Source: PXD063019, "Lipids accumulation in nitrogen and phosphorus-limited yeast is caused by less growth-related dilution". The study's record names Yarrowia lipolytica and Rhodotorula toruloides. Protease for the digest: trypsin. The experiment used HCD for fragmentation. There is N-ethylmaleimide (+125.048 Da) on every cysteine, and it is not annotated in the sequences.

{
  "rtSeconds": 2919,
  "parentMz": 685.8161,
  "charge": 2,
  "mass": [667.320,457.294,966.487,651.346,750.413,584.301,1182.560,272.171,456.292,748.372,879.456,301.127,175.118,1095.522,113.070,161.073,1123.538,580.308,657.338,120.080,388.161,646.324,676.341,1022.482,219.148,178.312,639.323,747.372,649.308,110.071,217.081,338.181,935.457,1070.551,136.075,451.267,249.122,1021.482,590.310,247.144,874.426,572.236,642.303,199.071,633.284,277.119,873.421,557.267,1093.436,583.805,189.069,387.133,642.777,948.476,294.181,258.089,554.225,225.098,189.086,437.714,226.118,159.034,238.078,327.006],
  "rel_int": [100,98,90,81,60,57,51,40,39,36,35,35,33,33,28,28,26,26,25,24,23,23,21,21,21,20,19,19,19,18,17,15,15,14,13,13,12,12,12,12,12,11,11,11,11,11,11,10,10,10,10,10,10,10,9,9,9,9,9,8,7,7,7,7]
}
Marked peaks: 175.12 y1 +R, 338.18 y2 +Y, 451.27 y3 +I, 580.31 y4 +E, 651.35 y5 +A, 750.41 y6 +V, 879.46 y7 +E, 966.49 y8 +S, 1095.52 y9 +E, 1182.56 y10 +S, 189.07 b2 +GM, 948.48 y8-H2O, 258.09 b3-H2O, 387.13 b4-H2O, 161.07 a2, 136.08 Imm-Y
Rank 1: GMSESEVAEIYR
Conf.: almost certain, 99%
Mods: none
Precursor mass error: -0.5 ppm
Share of listed intensity explained: 34%
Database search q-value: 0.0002
Observed mass: 1369.618 Da
Order not shown by the fragments: G1-M2